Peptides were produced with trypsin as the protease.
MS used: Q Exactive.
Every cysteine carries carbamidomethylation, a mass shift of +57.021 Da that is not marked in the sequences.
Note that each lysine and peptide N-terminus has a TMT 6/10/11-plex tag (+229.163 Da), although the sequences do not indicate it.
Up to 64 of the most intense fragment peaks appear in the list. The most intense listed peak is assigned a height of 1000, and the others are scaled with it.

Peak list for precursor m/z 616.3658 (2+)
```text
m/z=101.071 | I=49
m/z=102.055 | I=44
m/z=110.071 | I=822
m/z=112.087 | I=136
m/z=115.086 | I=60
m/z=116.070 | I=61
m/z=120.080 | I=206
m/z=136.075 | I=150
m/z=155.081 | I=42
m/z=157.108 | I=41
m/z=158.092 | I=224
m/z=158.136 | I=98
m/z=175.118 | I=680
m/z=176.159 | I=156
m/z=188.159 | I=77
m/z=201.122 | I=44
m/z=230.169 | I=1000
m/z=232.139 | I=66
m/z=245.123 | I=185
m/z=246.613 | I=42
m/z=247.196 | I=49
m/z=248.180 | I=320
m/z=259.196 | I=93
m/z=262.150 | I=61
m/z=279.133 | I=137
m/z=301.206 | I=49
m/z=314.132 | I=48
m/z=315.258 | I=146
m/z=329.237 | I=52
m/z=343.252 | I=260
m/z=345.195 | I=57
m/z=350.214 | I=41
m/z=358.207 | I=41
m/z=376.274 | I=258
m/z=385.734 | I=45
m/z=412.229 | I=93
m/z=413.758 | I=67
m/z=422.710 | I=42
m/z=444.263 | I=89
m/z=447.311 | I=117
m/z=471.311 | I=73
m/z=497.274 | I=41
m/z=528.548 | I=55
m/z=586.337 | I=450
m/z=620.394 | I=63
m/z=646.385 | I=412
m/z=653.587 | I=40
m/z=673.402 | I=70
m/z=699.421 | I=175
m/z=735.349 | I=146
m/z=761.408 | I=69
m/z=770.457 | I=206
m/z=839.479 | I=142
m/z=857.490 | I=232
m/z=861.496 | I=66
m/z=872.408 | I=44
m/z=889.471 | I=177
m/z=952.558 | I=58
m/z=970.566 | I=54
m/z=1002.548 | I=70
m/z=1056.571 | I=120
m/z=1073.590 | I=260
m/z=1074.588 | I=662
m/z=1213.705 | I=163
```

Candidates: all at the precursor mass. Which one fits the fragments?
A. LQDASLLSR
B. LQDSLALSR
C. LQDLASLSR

Choice C, LQDLASLSR. Looking at matched b and y ions, we get 10 for A, 10 for B and 12 for C.

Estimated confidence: very strong, 99%
Assigned peaks: y1 (175.12) | y2 (262.15) | y6 (646.39) | y7 (761.41) | y8 (889.47) | b1 (343.25) | b2 (471.31) | b3 (586.34) | b4 (699.42) | b5 (770.46) | b6 (857.49) | b7 (970.57) | y1-H2O (157.11) | y1-NH3 (158.09) | y2-NH3 (245.12) | y3-NH3 (358.21) | b6-H2O (839.48) | b7-H2O (952.56) | a1 (315.26) | imm Q (101.07) | imm R-NH3 (112.09) | cleaved tag (230.17)